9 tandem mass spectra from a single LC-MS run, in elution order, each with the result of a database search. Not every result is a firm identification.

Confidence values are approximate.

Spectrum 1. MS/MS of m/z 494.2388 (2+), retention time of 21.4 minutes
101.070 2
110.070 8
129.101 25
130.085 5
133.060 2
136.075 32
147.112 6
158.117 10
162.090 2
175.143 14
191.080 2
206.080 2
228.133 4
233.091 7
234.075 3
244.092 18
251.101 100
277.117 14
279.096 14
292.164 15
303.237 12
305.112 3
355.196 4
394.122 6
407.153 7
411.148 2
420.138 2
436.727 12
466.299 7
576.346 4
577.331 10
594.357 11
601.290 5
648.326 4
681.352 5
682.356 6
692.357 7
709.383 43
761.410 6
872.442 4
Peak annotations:
ion	m/z
y1 +K	147.112
y2 +K(+28.03)	303.237
y3 +Y	466.299
y4 +Q	594.357
y5 +D	709.383
y5++	355.196
y6 +Y	872.442
y6++	436.727
b2 +DY	279.096
b3 +D	394.122
y1-H2O	129.101
y1-NH3	130.085
y4-H2O	576.346
y4-NH3	577.331
y5-NH3	692.357
a2	251.101
int DQ	244.092
int YDQ	407.153
imm. Q	101.070
imm. Y	136.075
Possible identities: {"DYDQYK(+28.03)K": "very likely, 90%"}

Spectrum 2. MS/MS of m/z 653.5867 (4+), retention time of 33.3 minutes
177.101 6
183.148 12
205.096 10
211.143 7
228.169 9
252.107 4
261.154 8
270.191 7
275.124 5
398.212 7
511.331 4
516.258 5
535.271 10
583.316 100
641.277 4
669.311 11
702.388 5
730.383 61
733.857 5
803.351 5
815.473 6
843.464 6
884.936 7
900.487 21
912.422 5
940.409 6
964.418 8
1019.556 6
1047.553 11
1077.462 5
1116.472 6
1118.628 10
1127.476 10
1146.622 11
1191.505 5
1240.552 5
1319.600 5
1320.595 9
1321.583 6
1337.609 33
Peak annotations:
ion	m/z
y2 +NK	261.154
y3 +H	398.212
y4 +H	535.271
y8	964.418
y9 +Y	1127.476
y10 +L	1240.552
y11 +P	1337.609
y11++	669.311
y15++	884.936
b2 +RI	270.191
b5 +PTD	583.316
b6 +F	730.383
b7 +I	843.464
b8 +G	900.487
b9 +F	1047.553
b10 +V	1146.622
y11-H2O	1319.600
y11-NH3	1320.595
a6	702.388
a7	815.473
a9	1019.556
a10	1118.628
int GF-CO	177.101
int IP-CO	183.148
int GF	205.096
int IP	211.143
int VK	228.169
int HN	252.107
int HH	275.124
Possible identities: {"RIPTDFIGFVKPLYGNE(+14.02)DHHNK": "likely, 80%", "RIPTDFIGFVKPLYGNED(+14.02)HHNK": "long shot, 5%", "other": "long shot, 15%"}

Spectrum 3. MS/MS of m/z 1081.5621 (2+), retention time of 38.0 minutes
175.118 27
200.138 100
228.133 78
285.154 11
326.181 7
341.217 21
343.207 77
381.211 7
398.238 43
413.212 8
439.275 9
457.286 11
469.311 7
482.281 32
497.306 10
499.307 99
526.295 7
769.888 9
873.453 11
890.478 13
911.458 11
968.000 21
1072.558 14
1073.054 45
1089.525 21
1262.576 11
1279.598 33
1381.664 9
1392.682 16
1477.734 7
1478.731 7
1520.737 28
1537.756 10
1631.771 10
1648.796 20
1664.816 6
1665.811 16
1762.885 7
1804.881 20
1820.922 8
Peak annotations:
ion	m/z
y1 +R	175.118
y3 +PA	343.207
y4 +R	499.307
y7 +YLD	890.478
y13	1537.756
y14 +Q	1665.811
y16++ +GV	911.458
y17++ +I	968.000
b2 +NI	228.133
b3 +I	341.217
b4 +G	398.238
b5 +V	497.306
y3-NH3	326.181
y4-NH3	482.281
y7-NH3	873.453
y9-NH3	1089.525
y10-NH3	1279.598
y11-NH3	1392.682
y13-NH3	1520.737
y14-NH3	1648.796
y16-NH3	1804.881
b4-NH3	381.211
a2	200.138
a5	469.311
prec-H2O++	1072.558
prec-NH3++	1073.054
int GVQ	285.154
Possible identities: {"NIIGVQGALW(+3.99)SEYLDRPAR": "very likely, 90%"}

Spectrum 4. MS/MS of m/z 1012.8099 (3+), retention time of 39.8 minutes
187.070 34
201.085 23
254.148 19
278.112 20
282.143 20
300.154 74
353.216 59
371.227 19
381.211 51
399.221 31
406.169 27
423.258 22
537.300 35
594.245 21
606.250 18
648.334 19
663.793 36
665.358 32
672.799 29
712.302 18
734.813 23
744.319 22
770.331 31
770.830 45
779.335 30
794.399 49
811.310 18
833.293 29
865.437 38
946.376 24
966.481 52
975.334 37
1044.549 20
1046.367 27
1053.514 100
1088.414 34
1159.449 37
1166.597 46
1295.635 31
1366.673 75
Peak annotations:
ion	m/z
y3 +YLK	423.258
y4 +N	537.300
y5 +Q	665.358
y6 +E	794.399
y7 +A	865.437
y8 +T	966.481
y9 +S	1053.514
y10 +L	1166.597
y11 +E	1295.635
y12 +A	1366.673
b2 +EG	187.070
b3 +L	300.154
b4 +V	399.221
b14++	779.335
b3-H2O	282.143
b4-H2O	381.211
b13-H2O++	734.813
b14-H2O++	770.331
b14-NH3++	770.830
a4	371.227
int AE	201.085
int YN	278.112
int QNY	406.169
Possible identities: {"EGLVLTNHHC(+47.98)GYNAIAELSTAEQNYLK": "likely, 75%", "other": "long shot, 25%"}

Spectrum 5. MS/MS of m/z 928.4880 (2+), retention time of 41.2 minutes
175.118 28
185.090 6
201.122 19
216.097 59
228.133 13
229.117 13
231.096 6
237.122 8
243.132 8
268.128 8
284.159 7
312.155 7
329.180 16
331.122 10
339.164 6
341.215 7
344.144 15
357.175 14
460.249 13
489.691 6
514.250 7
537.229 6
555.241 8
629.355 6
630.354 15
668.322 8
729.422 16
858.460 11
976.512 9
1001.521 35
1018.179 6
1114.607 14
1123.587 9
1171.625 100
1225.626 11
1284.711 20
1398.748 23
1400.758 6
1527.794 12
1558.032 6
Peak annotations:
ion	m/z
y1 +R	175.118
y4 +AVD	460.249
y6 +GI	630.354
y7 +V	729.422
y8 +E	858.460
y9 +E(+14.02)	1001.521
y10 +L	1114.607
y11 +G	1171.625
y12 +I	1284.711
y13 +N	1398.748
y14 +E	1527.794
b2 +TN	216.097
b3 +I	329.180
b3-NH3	312.155
b5-NH3	555.241
b6-NH3	668.322
int EV-CO	201.122
int NI	228.133
int EV	229.117
int IE	243.132
int NIE-H2O	339.164
int VGIA	341.215
int NIE	357.175
Possible identities: {"TNIENIGLE(+14.02)EVGIAVDR": "very likely, 85%", "other": "long shot, 15%"}

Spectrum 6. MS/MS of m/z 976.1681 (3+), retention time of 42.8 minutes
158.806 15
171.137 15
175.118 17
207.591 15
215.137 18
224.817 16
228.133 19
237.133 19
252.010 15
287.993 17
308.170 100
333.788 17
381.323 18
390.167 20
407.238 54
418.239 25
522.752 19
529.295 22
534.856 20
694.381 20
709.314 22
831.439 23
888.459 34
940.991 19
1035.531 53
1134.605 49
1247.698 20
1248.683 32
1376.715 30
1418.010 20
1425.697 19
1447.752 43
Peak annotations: none
Possible identities: no confident match

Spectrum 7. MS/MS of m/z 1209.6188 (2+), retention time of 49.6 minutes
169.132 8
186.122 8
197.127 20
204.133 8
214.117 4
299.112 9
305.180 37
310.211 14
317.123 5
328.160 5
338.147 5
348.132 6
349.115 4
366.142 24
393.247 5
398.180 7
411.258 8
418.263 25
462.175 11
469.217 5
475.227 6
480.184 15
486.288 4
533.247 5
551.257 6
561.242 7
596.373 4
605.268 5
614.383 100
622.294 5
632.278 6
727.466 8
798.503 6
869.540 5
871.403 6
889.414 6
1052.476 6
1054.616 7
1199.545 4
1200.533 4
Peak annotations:
ion	m/z
y2 +GK	204.133
y3 +T	305.180
y4 +I	418.263
y6 +PV	614.383
y7 +I	727.466
y8 +A	798.503
y9 +A	869.540
y11 +GQ	1054.616
b2 +YW(+15.99)	366.142
b3 +N	480.184
y2-H2O	186.122
y6-H2O	596.373
b2-H2O	348.132
b3-H2O	462.175
b4-H2O	561.242
b5-H2O	632.278
b8-H2O	889.414
b9-H2O	1052.476
b10-H2O	1199.545
b10-NH3	1200.533
a2	338.147
int PV-CO	169.132
int PV	197.127
int NV	214.117
int IPV	310.211
int W(+15.99)N	317.123
int GQAA	328.160
int PVIT	411.258
Possible identities: {"YW(+15.99)NVAGSLYFFGQAAIPVITGK": "toss-up, 40%", "other": "toss-up, 60%"}

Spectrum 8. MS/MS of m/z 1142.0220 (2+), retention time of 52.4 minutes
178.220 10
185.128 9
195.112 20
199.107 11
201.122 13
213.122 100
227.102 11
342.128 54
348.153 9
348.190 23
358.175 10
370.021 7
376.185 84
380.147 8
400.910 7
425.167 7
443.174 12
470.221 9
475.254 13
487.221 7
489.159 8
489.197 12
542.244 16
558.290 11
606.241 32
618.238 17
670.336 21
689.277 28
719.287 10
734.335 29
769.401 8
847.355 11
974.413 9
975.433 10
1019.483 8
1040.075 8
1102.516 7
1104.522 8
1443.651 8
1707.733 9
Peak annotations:
ion	m/z
y3 +DM(+15.99)V	380.147
y5 +PE	606.241
y6 +K	734.335
y8 +WV	1019.483
b2 +(+42.01)-LG	213.122
b3 +Y	376.185
b4 +V	475.254
y2-CH4SO	201.122
y5-CH4SO	542.244
y6-CH4SO	670.336
y7-CH4SO	769.401
b2-H2O	195.112
b3-H2O	358.175
b5-H2O	558.290
a2	185.128
a3	348.190
int TP	199.107
int PE	227.102
int PED	342.128
int FEA	348.153
int TPED	443.174
int KPED	470.221
int PEDM(+15.99)	489.159
int PEDF	489.197
int PEDFE	618.238
int PEDFEA	689.277
Possible identities: {"(+42.01)-LGYVTPEDFEAWVKPEDM(+15.99)V": "toss-up, 40%", "other": "toss-up, 60%"}

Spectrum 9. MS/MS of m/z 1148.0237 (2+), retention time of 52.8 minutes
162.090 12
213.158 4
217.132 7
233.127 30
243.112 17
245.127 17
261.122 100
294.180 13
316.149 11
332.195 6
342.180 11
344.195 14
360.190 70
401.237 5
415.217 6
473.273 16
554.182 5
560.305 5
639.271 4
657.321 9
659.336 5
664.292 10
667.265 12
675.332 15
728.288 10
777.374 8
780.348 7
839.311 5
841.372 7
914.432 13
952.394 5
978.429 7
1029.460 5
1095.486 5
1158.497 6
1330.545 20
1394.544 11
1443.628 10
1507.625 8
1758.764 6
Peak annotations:
ion	m/z
y2 +FK	294.180
y6	728.288
y7 +L	841.372
y8 +H	978.429
y12	1394.544
y13 +L	1507.625
b2 +(+42.01)-FA	261.122
b3 +V	360.190
b4 +L	473.273
b5 +S	560.305
b6 +D	675.332
y6-CH4SO	664.292
y7-CH4SO	777.374
y8-CH4SO	914.432
y9-CH4SO	1029.460
y10-CH4SO	1158.497
y12-CH4SO	1330.545
y13-CH4SO	1443.628
y16-CH4SO	1758.764
b2-H2O	243.112
b3-H2O	342.180
b6-H2O	657.321
a1	162.090
a2	233.127
a3	332.195
int VL	213.158
int LSD	316.149
int VLSD	415.217
Possible identities: {"(+42.01)-FAVLSDILGDEDHLGDM(+15.99)DFK": "very likely, 90%"}

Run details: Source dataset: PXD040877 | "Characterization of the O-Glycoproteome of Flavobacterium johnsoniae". The sample is from Flavobacterium johnsoniae UW101. The sample: strain: UW101; material: soluble fraction; extract: SDS-PAGE gel bands, trypsin digest. The peptides come from proteins digested with trypsin. The mass spectrometer was Orbitrap Fusion Lumos.